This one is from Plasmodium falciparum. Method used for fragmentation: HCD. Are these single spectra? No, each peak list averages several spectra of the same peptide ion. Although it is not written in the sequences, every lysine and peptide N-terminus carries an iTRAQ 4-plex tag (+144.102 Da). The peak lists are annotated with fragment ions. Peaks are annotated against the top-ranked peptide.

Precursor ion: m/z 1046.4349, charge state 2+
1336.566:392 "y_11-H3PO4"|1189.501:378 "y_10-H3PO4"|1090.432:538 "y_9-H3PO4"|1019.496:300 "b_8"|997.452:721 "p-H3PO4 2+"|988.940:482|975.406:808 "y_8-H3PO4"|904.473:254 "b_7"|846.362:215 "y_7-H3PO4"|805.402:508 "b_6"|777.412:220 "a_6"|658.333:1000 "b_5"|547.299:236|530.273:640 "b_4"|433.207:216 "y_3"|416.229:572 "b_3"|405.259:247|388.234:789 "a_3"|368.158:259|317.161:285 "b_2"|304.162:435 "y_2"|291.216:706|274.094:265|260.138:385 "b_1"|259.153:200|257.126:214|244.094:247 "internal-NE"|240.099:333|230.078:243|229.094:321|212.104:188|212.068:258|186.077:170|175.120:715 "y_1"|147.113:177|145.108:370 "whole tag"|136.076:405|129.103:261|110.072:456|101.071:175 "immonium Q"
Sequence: DGVNQFVDES[+79.9663]TNEEER
Estimated confidence: 0.65
Other possibilities: DGVNQFVDEST[+79.9663]NEEER (0.35)
The doubt is over which residue is modified.